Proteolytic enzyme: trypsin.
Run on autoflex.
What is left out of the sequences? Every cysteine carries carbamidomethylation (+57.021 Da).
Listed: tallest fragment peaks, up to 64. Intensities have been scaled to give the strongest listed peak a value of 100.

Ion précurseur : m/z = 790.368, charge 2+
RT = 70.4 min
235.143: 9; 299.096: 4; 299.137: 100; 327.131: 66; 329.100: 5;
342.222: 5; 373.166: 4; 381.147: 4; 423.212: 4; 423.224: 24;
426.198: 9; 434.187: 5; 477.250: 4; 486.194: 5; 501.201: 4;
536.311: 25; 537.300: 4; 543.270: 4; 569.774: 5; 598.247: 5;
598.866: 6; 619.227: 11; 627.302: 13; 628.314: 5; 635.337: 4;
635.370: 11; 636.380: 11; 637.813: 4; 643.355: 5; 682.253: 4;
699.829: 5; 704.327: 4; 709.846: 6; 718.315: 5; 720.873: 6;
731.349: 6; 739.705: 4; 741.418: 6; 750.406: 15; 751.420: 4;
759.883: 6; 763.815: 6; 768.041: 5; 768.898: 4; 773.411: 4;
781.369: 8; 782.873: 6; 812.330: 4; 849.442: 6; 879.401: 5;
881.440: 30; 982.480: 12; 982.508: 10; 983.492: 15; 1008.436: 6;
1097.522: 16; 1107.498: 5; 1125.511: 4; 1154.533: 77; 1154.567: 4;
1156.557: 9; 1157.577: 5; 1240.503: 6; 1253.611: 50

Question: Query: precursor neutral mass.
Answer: By the relation M = (m/z − 1.00728) × 2, M is 1578.721 Da.

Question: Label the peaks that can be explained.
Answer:
423.224,y3+ +FEK
536.311,y4+ +L
635.370,y5+ +V
750.406,y6+ +D
881.440,y7+ +M
982.480,y8+ +T
1097.522,y9+ +D
1154.533,y10+ +G
1253.611,y11+ +V
627.302,y11++
327.131,b2+ +YY
426.198,b3+ +V
598.247,b5+ +GD
699.829,y12-H2O++
812.330,b7-H2O+
299.137,a2+
781.369,parent-H2O++

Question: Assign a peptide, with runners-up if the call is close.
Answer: YYVGDTMDVLFEK, high

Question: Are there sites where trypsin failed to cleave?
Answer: It has none.